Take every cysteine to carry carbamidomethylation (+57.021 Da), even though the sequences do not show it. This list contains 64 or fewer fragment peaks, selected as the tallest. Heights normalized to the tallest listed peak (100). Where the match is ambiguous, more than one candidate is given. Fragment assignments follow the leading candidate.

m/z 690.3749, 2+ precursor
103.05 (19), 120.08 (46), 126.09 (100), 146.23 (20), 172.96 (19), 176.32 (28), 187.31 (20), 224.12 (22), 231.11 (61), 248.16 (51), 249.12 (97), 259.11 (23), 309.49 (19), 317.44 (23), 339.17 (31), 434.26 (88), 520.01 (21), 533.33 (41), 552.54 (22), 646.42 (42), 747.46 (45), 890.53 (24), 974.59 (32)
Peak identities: 120.08 = imm(F), 126.09 = imm(K(ac)-NH3), 248.16 = y2, 249.12 = a2, 259.11 = b2-H2O, 434.26 = y4, 533.33 = y5, 646.42 = y6, 747.46 = y7, 974.59 = y9
Best candidate: EFEGK(ac)TLVSVTK, probability 0.99
Intensity explained: 63% | Bond coverage: 6 of 11 | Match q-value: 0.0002 | From protein: Heat shock protein HSP 90-alpha (Hsp90aa1, P07901) | Residues: 536-547 | Species: Mus musculus | Stretches of unproven order: E1-E3, G4-K5, S9-V10, T11-K12

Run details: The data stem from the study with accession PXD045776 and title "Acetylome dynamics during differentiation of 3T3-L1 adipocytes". This one is from Mus musculus. Sample conditions: strain: 3T3-L1; material: differentiating adipocyte cells; extract: acetyl-lysine peptide immunoaffinity enrichment. Digestion of the proteins employed trypsin. Which instrument? Q Exactive HF.